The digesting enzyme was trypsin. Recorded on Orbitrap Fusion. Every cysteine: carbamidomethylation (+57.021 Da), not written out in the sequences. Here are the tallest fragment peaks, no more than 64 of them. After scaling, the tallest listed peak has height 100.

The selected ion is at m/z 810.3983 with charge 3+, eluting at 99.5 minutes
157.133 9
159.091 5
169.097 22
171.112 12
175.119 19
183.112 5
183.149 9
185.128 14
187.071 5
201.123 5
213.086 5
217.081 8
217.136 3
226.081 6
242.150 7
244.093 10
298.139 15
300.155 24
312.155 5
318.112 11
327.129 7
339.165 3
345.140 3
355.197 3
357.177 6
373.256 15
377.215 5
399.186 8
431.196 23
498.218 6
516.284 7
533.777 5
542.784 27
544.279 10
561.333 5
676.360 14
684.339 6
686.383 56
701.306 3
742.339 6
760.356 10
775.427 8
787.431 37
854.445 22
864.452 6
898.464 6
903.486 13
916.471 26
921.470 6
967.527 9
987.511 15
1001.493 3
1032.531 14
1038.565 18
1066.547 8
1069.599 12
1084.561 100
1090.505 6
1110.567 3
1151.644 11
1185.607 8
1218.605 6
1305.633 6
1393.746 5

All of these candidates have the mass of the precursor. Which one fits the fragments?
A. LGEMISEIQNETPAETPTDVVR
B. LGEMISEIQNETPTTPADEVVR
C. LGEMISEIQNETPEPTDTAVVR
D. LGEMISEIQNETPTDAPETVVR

Best fit: A

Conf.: 99%
Peak labels: 175.12 y1 | 373.26 y3 | 686.38 y6 | 787.43 y7 | 916.47 y8 | 987.51 y9 | 1084.56 y10 | 542.78 y10++ | 1185.61 y11 | 171.11 b2 | 300.16 b3 | 431.20 b4 | 544.28 b5 | 760.36 b7 | 1001.49 b9 | 898.46 y8-H2O | 1066.55 y10-H2O | 533.78 y10-H2O++ | 742.34 b7-H2O | 516.28 a5 | 169.10 internal-PA | 183.11 internal-IS-H2O | 187.07 internal-GE | 201.12 internal-IS | 217.08 internal-SE | 226.08 internal-NE-H2O | 242.15 internal-IQ | 244.09 internal-NE | 298.14 internal-PAE | 318.11 internal-GEM | 327.13 internal-NET-H2O | 345.14 internal-NET | 399.19 internal-ETPA